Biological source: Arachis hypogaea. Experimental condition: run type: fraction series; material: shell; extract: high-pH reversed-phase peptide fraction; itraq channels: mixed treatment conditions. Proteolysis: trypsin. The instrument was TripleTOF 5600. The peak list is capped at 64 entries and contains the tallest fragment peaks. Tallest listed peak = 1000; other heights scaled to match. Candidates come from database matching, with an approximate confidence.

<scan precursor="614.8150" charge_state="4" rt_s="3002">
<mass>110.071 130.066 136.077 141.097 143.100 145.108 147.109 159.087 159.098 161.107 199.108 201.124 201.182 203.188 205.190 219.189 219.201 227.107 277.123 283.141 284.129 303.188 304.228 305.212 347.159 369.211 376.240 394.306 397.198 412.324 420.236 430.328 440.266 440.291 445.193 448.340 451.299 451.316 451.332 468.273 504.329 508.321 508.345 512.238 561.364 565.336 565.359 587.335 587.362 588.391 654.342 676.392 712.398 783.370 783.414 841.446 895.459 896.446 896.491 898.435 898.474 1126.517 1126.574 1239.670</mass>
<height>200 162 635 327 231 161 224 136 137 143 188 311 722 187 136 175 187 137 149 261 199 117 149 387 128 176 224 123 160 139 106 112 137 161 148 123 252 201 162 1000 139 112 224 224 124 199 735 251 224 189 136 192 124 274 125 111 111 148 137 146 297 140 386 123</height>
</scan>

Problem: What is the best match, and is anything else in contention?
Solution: [+304.2054]-YFPEGIDIYFENVGGK[+304.2054]
Confidence in the match: 98%
Other contenders: none found

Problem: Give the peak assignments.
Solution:
- b1, 468.27
- y3, 565.36
- imm Y, 136.08
- intact tag, 305.21
- b7, 1126.57
- b5, 898.47
- y2, 508.35
- internal-PEGID, 512.24
- y1, 451.32
- b3, 712.40
- b8, 1239.67
- b4, 841.45